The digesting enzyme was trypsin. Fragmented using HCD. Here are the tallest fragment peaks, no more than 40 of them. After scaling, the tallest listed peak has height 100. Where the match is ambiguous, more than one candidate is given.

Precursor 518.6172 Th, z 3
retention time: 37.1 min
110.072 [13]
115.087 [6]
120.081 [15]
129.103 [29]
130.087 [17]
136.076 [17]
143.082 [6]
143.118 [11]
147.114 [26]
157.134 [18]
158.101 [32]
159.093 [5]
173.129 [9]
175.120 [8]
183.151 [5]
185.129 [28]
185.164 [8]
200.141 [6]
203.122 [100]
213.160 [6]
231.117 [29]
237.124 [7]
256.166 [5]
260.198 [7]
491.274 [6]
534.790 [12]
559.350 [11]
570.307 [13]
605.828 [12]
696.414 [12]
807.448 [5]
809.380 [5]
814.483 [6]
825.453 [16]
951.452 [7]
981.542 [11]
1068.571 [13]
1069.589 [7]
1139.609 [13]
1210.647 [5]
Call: MVLAASGVEHGELLK - near certain
Modifications: none; Chemical formula: C68H116N18O21S; Intensity explained: 75%; Residues whose order the peaks leave open: M1-V2, G7-V8, G11-L13
Identified fragments:
110.072	imm(H)
115.087	AA-CO internal
129.103	y1-H2O+
130.087	y1-NH3+
143.082	AA internal
147.114	y1+
157.134	LA-CO internal
185.129	LA internal
185.164	VL-CO internal
203.122	a2+
213.160	VL internal
231.117	b2+
256.166	LAA internal
260.198	y2+
491.274	y9++
534.790	y10++
559.350	y5+
570.307	y11++
605.828	y12++
696.414	y6+
807.448	y7-H2O+
825.453	y7+
981.542	y9+
1068.571	y10+
1139.609	y11+
1210.647	y12+